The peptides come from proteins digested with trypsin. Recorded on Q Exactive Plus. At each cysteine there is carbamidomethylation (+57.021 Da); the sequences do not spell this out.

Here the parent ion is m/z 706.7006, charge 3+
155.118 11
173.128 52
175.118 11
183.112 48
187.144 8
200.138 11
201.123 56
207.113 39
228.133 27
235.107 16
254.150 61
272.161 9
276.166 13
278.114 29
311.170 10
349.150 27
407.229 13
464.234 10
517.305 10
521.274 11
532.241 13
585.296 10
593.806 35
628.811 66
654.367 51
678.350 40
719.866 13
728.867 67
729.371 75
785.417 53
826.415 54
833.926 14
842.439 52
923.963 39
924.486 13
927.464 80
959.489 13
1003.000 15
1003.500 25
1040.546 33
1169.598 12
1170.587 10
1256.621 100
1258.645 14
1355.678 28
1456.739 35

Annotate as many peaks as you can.
- 175.118: y1 +R
- 276.166: y2 +T
- 517.305: y4 +QL
- 654.367: y5 +H
- 826.415: y7 +GD
- 927.464: y8 +T
- 464.234: y8++
- 1040.546: y9 +L
- 1169.598: y10 +E
- 585.296: y10++
- 1256.621: y11 +S
- 628.811: y11++
- 1355.678: y12 +V
- 678.350: y12++
- 1456.739: y13 +T
- 728.867: y13++
- 785.417: y14++ +L
- 842.439: y15++ +N
- 923.963: y16++ +Y
- 959.489: y17++ +A
- 1003.000: y18++ +S
- 201.123: b2 +LS
- 272.161: b3 +A
- 719.866: y13-H2O++
- 833.926: y15-NH3++
- 183.112: b2-H2O
- 254.150: b3-H2O
- 532.241: b5-NH3
- 173.128: a2
- 200.138: internal-NL-CO
- 207.113: internal-AY-CO
- 228.133: internal-NL
- 235.107: internal-AY
- 278.114: internal-YN
- 349.150: internal-AYN
- 729.371: y13++ iso1
- 1003.500: y18++ iso1

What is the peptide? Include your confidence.
LSAYNLTVSELTGDHQLTR
Estimated probability: 0.99
Competing matches: none

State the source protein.
U5 small nuclear ribonucleoprotein 200 kDa helicase (NEZAVI_LOCUS8789, A0A9P0MQI2), residues 555 to 573.